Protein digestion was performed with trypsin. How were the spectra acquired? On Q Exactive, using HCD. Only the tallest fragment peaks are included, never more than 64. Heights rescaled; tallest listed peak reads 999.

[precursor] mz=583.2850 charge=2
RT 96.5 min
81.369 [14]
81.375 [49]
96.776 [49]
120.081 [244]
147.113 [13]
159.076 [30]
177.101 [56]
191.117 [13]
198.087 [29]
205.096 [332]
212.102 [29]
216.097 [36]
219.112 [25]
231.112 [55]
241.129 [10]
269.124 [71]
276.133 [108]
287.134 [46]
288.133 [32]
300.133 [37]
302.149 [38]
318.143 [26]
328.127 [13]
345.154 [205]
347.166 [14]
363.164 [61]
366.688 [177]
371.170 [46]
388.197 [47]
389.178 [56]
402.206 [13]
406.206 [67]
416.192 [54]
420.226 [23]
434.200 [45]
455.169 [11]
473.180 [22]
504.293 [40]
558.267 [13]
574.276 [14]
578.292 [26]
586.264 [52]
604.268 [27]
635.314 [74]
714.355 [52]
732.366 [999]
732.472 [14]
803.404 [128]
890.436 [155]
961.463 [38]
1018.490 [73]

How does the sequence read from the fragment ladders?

Given a precursor m/z of 583.2850 and a charge of 2+, the neutral mass equals 1164.555 Da.

The y ladder begins at 19.018 (water plus a proton) and is read from the C-terminus:
y1 147.113: +128.095 = K
y3 420.226: +273.113 = maybe C(+57.02) + L/I, or S + W; order not shown
y5 578.292: +158.066 = maybe A + S, or G + T; order not shown
y6 635.314: +57.022 = G
y7 732.366: +97.052 = P
y8 803.404: +71.038 = A
y9 890.436: +87.032 = S
y10 961.463: +71.027 = A
y11 1018.490: +57.027 = G
Subtract the last y ion from the whole peptide (MH+): 147.07 = F

b ladder, starting at 1.007 for a proton, read from the N-terminus:
b2 205.096: +204.089 = maybe F + G; order not shown
b3 276.133: +71.037 = A
b4 363.164: +87.031 = S
b5 434.200: +71.036 = A

Together the steps give FGASAPG[158.066 Da][273.113 Da]K, with each open stretch written as its mass.

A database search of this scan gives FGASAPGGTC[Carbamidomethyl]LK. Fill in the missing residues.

GT accounts for the 158.066 gap (calc. 158.069).
C[Carbamidomethyl]L accounts for the 273.113 gap (calc. 273.115).
The whole peptide comes to 1164.560 Da, against 1164.555 measured.

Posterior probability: 99%
Ions assigned:
147.113 y1
420.226 y3
578.292 y5
635.314 y6
732.366 y7
366.688 y7++
803.404 y8
402.206 y8++
890.436 y9
961.463 y10
1018.490 y11
205.096 b2
276.133 b3
363.164 b4
434.200 b5
714.355 y7-H2O
345.154 b4-H2O
416.192 b5-H2O
177.101 a2
406.206 a5
574.276 precursor-H2O++
159.076 AS internal
198.087 GAS-H2O internal
212.102 PGG internal
216.097 GAS internal
287.134 GASA internal
473.180 PGGTC[Carbamidomethyl] internal
586.264 PGGTC[Carbamidomethyl]L internal
120.081 imm. F